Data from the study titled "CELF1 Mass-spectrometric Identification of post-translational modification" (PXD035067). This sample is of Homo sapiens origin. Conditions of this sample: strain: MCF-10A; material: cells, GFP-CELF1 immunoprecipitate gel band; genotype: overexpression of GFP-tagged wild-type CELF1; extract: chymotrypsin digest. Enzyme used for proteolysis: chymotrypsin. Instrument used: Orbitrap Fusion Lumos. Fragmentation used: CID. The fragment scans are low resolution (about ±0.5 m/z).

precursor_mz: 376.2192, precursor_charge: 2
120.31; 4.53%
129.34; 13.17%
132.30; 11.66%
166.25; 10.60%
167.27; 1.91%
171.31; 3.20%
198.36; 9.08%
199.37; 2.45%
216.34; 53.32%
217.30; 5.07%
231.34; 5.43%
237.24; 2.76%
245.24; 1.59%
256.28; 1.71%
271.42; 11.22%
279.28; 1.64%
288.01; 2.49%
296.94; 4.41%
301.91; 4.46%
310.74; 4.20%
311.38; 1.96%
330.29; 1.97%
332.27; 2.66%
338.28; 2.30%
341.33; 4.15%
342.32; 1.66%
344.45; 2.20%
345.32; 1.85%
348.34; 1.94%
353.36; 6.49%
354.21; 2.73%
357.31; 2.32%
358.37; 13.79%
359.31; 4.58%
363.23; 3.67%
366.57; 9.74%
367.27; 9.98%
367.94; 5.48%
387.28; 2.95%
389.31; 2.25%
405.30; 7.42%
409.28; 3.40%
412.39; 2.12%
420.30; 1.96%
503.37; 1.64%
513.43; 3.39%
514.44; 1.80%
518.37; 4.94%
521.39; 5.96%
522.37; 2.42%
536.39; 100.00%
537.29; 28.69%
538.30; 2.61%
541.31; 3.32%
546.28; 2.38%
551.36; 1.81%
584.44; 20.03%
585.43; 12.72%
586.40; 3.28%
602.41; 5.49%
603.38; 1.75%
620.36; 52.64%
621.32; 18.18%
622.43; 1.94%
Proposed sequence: SKFGTVL, 0.99
Mods: none
Calculated monoisotopic mass: 750.4276 Da
Explained intensity: 61%
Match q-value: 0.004
Measured neutral mass: 750.424 Da
Fragment annotation: 132.30 y1, 231.34 y2, 332.27 y3, 389.31 y4, 536.39 y5, 216.34 b2, 363.23 b3, 521.39 b5, 620.36 b6, 518.37 y5-H2O, 198.36 b2-H2O, 602.41 b6-H2O, 367.27 parent-H2O^2, 120.31 imm F, 522.37 b5 iso1, 537.29 y5 iso1, 621.32 b6 iso1